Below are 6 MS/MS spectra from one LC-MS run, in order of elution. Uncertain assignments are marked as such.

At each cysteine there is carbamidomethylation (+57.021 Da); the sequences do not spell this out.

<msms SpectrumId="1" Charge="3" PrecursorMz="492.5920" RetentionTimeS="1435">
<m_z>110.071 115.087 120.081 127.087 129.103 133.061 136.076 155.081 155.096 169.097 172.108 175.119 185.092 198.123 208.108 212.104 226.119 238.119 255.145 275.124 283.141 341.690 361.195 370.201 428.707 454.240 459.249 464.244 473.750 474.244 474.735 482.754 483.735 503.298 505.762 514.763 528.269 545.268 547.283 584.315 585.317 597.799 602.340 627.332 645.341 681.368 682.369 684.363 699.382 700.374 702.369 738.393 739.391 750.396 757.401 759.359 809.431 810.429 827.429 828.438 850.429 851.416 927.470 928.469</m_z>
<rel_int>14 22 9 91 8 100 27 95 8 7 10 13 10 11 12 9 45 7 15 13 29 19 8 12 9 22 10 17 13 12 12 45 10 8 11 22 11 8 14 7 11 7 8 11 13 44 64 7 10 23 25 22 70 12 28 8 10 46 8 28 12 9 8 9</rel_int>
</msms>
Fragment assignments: 133.061 = y1 +N, 275.124 = b2 +HH, 459.249 = b4 +AL, 645.341 = b6 +SV, 702.369 = b7 +G, 927.470 = b9 +PQ, 464.244 = b9++, 514.763 = b10++ +T, 528.269 = b5-H2O, 627.332 = b6-H2O, 684.363 = b7-H2O, 505.762 = b10-H2O++, 283.141 = int. GPQ, 110.071 = H immonium, 928.469 = b9 iso1
Possible peptides:
* HHALSVGPQTTTLN: 0.99
Bonds covered: 7 of 13 | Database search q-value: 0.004 | Organism: Rattus norvegicus

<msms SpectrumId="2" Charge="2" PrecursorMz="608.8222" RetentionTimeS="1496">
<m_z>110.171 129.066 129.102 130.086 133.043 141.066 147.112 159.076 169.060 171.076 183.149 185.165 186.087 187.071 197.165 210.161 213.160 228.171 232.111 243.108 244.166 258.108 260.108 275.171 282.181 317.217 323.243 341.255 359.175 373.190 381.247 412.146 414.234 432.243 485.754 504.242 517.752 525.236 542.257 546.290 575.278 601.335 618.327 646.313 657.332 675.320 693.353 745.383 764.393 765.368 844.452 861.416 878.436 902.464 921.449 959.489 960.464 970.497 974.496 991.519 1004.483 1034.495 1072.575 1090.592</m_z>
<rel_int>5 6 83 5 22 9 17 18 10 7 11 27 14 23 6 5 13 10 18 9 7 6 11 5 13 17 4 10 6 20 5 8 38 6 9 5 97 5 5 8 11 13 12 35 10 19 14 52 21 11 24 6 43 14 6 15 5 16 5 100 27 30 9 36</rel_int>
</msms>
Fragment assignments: 147.112 = y1 +K, 275.171 = y3 +AG, 504.242 = y5 +ND, 575.278 = y6 +A, 646.313 = y7 +A, 745.383 = y8 +V, 844.452 = y9 +V, 1004.483 = y10 +C, 213.160 = b2 +VL, 373.190 = b3 +C, 129.102 = y1-H2O, 130.086 = y1-NH3, 185.165 = a2, 359.175 = int. CVV, 133.043 = C(cam) immonium
Possible peptides:
* VLCVVAANDAGK: 0.99
Bonds covered: 8 of 11 | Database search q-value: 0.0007 | Organism: Rattus norvegicus

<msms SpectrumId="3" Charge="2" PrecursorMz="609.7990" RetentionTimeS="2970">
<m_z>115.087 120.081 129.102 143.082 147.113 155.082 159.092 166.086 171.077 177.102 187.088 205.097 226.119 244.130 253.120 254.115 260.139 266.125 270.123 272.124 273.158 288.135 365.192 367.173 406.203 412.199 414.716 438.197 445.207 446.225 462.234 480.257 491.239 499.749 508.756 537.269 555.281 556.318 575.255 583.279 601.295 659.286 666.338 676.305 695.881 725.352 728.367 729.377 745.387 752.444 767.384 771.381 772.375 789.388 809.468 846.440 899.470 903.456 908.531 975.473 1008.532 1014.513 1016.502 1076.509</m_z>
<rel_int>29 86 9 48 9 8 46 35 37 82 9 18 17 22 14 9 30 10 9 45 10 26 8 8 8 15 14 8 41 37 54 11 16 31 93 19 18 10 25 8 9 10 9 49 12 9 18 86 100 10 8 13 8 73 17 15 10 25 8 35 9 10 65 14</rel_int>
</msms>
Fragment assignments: 166.086 = y1 +F, 253.120 = y2 +S, 438.197 = y4 +QG, 575.255 = y5 +H, 288.135 = y5++, 676.305 = y6 +T, 789.388 = y7 +L, 975.473 = y8 +W, 1076.509 = y9 +T, 143.082 = b2 +AA, 244.130 = b3 +T, 659.286 = y6-NH3, 771.381 = y7-H2O, 772.375 = y7-NH3, 226.119 = b3-H2O, 412.199 = b4-H2O, 446.225 = b8-H2O++, 115.087 = a2, 601.295 = parent-NH3++, 367.173 = int. THQ, 480.257 = int. LTHQ, 120.081 = F immonium, 159.092 = W immonium
Possible peptides:
* AATWLTHQGSF: 0.99
Bonds covered: 8 of 10 | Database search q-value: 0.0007

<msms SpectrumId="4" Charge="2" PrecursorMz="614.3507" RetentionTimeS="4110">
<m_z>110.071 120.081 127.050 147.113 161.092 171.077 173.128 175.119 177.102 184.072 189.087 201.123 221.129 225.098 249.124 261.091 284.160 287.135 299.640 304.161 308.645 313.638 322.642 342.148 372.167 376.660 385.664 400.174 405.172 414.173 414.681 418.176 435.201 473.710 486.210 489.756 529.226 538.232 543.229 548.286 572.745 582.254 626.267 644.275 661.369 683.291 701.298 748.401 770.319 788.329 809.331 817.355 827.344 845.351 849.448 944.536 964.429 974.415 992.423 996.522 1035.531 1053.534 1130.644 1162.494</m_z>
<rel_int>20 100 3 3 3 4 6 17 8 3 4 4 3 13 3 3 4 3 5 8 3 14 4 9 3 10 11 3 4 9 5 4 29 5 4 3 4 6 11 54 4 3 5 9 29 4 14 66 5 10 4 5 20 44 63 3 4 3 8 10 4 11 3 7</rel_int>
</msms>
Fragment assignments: none made
Possible peptides: no confident match

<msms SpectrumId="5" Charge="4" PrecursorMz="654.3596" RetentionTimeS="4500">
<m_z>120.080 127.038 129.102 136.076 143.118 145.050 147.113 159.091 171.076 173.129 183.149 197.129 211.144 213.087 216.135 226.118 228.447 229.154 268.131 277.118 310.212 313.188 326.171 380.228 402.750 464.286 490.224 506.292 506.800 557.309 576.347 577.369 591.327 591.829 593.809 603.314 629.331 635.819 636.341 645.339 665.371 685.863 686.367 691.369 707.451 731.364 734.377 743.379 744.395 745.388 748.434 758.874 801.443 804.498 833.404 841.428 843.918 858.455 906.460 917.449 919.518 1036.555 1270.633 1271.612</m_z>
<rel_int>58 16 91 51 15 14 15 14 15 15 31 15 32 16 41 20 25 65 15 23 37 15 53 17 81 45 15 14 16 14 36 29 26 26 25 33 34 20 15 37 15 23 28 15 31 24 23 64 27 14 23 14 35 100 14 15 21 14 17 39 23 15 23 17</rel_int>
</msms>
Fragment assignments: 229.154 = y2 +PL, 707.451 = y7, 804.498 = y8 +P, 402.750 = y8++, 919.518 = y9 +D, 216.135 = b2 +SK, 313.188 = b3 +P, 841.428 = b8, 593.809 = b11++ +PTF, 629.331 = b12++ +A, 685.863 = b13++ +L, 743.379 = b14++ +D, 211.144 = y2-H2O, 310.212 = y3-H2O, 734.377 = b14-H2O++, 326.171 = int. LDP, 380.228 = int. PPGK, 576.347 = int. PPGKPV, 120.080 = F immonium, 686.367 = b13++ iso1
Possible peptides:
* SKPSKPSEPTFALDPIDPPGKPVPL: 0.90
Bonds covered: 11 of 24 | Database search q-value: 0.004 | Organism: Rattus norvegicus

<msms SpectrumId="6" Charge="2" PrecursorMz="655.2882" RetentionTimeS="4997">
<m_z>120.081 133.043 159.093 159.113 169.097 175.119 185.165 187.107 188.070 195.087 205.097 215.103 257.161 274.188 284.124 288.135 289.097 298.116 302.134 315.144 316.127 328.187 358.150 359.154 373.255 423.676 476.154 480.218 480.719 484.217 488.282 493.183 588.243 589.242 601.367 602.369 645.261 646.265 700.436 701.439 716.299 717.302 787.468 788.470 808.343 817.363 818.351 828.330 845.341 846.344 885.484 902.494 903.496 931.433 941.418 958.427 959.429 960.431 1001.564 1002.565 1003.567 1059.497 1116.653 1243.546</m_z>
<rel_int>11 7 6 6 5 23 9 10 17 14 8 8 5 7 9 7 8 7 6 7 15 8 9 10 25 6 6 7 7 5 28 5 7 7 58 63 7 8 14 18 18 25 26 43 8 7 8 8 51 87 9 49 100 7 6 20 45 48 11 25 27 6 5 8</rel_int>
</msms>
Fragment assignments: 205.097 = y1 +W, 493.183 = y3 +CQ, 808.343 = y6 +PAF, 316.127 = b2 +EW, 315.144 = y2-H2O, 476.154 = y3-NH3, 298.116 = b2-H2O, 484.217 = b4-H2O, 288.135 = a2, 120.081 = F immonium, 133.043 = C(cam) immonium, 159.093 = W immonium
Possible peptides:
* EWVSPAFCQW: 0.65

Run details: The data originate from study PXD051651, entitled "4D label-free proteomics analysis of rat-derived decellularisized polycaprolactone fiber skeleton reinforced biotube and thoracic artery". This one is from Rattus norvegicus. Decellularized scaffolds trypsin-digested; peptides separated on EASY-nLC 1000 nano-UHPLC, NSI ionization, analysed label-free (4D) on Orbitrap Exploris 480. Experimental condition: material: decellularized polycaprolactone fiber reinforced biotube. The protein sample was treated with trypsin for digestion. The fragments were produced by HCD.